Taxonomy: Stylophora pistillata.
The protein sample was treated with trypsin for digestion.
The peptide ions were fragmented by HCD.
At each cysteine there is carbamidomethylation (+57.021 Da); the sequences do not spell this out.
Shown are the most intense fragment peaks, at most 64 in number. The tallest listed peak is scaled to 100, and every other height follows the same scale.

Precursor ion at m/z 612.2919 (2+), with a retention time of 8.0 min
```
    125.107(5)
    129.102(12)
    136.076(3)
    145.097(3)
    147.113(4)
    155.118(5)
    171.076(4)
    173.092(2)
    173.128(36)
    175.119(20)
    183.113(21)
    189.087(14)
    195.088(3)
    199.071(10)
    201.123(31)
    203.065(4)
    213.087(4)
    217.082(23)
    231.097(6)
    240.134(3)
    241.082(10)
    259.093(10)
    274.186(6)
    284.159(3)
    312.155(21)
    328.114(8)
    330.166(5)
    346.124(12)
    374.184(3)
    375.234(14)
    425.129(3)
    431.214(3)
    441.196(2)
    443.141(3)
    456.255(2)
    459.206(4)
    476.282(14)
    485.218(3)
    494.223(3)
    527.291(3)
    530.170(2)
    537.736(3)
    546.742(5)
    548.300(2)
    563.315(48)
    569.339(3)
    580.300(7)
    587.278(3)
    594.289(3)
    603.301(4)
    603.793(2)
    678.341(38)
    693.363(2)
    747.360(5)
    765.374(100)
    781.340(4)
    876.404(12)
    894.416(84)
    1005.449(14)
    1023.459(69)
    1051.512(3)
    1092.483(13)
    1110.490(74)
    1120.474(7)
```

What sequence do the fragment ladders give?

Precursor record: m/z 612.2919 | charge 2+ | neutral mass 1222.569 Da.

y series from the C-terminal end, starting value H2O + H+ (19.018):
y1 175.119: +156.101 = R
y2 274.186: +99.067 = V
y3 375.234: +101.048 = T
y4 476.282: +101.048 = T
y5 563.315: +87.033 = S
y6 678.341: +115.026 = D
y7 765.374: +87.033 = S
y8 894.416: +129.042 = E
y9 1023.459: +129.043 = E
y10 1110.490: +87.031 = S
Remaining mass between the last y ion and MH+: 113.09 = L/I

b fragments, read from the N-terminus, starting with one proton (1.007):
b2 201.123: +200.116 = a gap, perhaps L/I + S, or T + V
b3 330.166: +129.043 = E
b4 459.206: +129.040 = E

The matching sequence is LSEESDSTTVR, which has a calculated mass of 1222.568 Da. The ladders do not distinguish L from I.

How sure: 99%
Fragment annotation: 175.119 = y1, 274.186 = y2, 375.234 = y3, 476.282 = y4, 563.315 = y5, 678.341 = y6, 765.374 = y7, 894.416 = y8, 1023.459 = y9, 1110.490 = y10, 201.123 = b2, 330.166 = b3, 459.206 = b4, 747.360 = y7-H2O, 374.184 = y7-H2O^2, 876.404 = y8-H2O, 1005.449 = y9-H2O, 1092.483 = y10-H2O, 546.742 = y10-H2O^2, 183.113 = b2-H2O, 312.155 = b3-H2O, 441.196 = b4-H2O, 173.128 = a2, 431.214 = a4, 171.076 = internal-ST-H2O, 189.087 = internal-ST, 199.071 = internal-SE-H2O, 203.065 = internal-SD, 217.082 = internal-SE, 231.097 = internal-EE-CO, 241.082 = internal-EE-H2O, 259.093 = internal-EE, 328.114 = internal-SEE-H2O, 346.124 = internal-SEE